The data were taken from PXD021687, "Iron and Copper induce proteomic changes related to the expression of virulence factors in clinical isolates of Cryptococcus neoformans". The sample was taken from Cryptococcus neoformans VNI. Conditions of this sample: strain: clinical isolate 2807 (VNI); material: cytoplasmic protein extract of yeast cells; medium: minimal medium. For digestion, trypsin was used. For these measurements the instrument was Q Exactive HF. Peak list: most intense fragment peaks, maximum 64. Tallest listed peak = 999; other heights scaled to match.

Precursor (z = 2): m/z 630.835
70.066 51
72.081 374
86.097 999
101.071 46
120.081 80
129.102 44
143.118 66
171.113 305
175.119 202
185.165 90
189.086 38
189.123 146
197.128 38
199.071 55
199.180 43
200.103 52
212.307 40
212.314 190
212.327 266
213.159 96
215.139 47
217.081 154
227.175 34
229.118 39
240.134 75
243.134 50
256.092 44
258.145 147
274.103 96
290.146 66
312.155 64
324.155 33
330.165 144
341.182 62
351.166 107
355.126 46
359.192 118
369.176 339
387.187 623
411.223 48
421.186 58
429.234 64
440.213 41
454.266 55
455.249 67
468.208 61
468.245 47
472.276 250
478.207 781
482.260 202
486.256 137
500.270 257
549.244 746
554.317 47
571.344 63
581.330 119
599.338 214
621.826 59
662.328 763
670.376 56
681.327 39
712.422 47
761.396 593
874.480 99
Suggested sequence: LGSEIVLAGMDR, high, 99%
Mods: none
Formula: C53H93N15O18S
Backbone bonds with an ion: 10 of 11
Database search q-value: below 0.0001
From protein: Pre-mRNA-processing factor 19 (CNAG_01733, J9W1J2)
Position in protein: 488-499
Protein's organism: Cryptococcus neoformans
Observed mass: 1259.655 Da
Stretches of unproven order: L1-G2
Fragment matches:
72.08: immonium V
86.10: immonium L/I
143.12: a2
171.11: b2
175.12: y1
185.17: IV-28 internal
189.09: SE-28 internal
199.07: SE-18 internal
213.16: IV internal
215.14: EI-28 internal
217.08: SE internal
240.13: b3-18
243.13: EI internal
256.09: GSE-18 internal
258.15: b3
274.10: GSE internal
290.15: y2
312.16: SEI-18 internal
330.17: SEI internal
359.19: a4
369.18: b4-18
387.19: b4
421.19: y3
429.23: y8-17^2+
472.28: a5
478.21: y4
482.26: b5-18
500.27: b5
549.24: y5
571.34: a6
581.33: b6-18
599.34: b6
621.83: parent-18^2+
662.33: y6
712.42: b7
761.40: y7
874.48: y8